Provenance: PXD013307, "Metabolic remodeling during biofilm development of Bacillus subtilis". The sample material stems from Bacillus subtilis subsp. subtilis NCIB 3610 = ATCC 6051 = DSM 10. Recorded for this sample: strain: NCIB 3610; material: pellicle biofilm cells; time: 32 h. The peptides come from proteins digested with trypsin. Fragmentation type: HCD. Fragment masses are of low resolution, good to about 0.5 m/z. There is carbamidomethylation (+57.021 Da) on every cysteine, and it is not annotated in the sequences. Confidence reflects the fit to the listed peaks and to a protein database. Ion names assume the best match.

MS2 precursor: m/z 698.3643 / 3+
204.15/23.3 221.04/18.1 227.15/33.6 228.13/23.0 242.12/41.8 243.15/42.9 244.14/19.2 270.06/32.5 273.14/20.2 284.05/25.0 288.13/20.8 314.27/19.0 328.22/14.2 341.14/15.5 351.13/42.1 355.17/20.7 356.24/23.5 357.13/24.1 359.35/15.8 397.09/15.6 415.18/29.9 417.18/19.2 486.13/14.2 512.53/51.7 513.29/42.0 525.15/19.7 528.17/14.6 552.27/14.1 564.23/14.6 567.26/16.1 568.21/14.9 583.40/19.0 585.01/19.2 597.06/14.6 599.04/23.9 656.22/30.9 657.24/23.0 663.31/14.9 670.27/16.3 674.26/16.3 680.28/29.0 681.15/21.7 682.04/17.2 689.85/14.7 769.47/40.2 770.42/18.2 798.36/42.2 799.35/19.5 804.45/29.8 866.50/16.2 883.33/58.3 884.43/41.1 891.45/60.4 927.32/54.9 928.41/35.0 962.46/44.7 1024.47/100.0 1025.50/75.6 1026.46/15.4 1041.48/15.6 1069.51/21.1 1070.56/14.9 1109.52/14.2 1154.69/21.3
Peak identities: 204.15 [y2 +GK] | 351.13 [y3 +F] | 564.23 [y5 +NV] | 356.24 [y6(2+) +F] | 798.36 [y7 +S] | 927.32 [y8 +E] | 1024.47 [y9 +P] | 512.53 [y9(2+)] | 663.31 [y11(2+) +NW] | 242.12 [b2 +KL] | 357.13 [b3 +N[Deamidated]] | 656.22 [b6 +GEL] | 769.47 [b7 +I] | 883.33 [b8 +N] | 1069.51 [b9 +W] | 525.15 [b5-H2O] | 770.42 [b7 isotope] | 799.35 [y7 isotope] | 884.43 [b8 isotope] | 928.41 [y8 isotope] | 1025.50 [y9 isotope] | 1070.56 [b9 isotope]
Peptide call: KLN[Deamidated]GELINWPESFNVFGK - probable
Modifications: deamidation on N3 | Molecular formula: C98H145N23O28 | Monoisotopic mass: 2092.0629 Da | Mass error: +3.9 ppm | Backbone bonds with an ion: 12 of 17 | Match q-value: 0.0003 | Measured neutral mass: 2092.071 Da | Residues the ladder does not order: K1-L2, G4-L6, N14-V15, G17-K18